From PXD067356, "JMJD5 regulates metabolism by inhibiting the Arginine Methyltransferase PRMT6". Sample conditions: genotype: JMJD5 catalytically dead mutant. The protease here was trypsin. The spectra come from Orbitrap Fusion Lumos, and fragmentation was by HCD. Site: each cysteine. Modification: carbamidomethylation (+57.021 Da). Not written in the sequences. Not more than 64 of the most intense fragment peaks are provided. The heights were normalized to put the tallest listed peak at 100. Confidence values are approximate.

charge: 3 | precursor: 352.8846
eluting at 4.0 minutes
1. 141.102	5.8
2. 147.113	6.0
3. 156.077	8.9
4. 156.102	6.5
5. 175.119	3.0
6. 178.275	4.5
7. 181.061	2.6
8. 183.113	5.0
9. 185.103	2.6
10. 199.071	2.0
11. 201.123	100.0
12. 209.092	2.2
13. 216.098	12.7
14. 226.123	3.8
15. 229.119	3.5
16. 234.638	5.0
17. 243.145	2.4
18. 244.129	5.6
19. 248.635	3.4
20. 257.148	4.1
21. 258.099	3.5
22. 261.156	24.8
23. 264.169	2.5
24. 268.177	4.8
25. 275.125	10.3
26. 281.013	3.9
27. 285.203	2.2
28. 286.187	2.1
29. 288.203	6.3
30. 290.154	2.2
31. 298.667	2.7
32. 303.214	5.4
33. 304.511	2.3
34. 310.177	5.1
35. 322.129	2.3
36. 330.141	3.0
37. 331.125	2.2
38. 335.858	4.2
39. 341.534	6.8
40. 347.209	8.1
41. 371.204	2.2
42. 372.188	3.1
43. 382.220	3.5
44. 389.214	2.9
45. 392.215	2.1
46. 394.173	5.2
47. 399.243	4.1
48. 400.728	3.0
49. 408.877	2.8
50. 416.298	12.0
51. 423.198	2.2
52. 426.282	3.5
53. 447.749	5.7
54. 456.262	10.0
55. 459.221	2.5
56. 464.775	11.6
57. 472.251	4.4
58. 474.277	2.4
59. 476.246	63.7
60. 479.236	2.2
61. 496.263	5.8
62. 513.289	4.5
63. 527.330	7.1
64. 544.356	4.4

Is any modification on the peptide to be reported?
No.

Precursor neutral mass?
A neutral mass of 1055.632 Da follows from (m/z − 1.00728) × 3.

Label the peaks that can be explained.
147.113 y1, 248.635 b4-17(2+), 257.148 b4(2+), 264.169 y4-17(2+), 268.177 b2-17, 285.203 b2, 286.187 y2-17, 303.214 y2, 347.209 prec-17(3+), 382.220 b3-17, 399.243 b3, 416.298 y3, 456.262 y7-17(2+), 464.775 y7(2+), 496.263 b4-17, 513.289 b4, 527.330 y4-17, 544.356 y4

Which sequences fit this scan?
KRNNQIRK - 99%

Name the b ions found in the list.
b2, b3 and b4.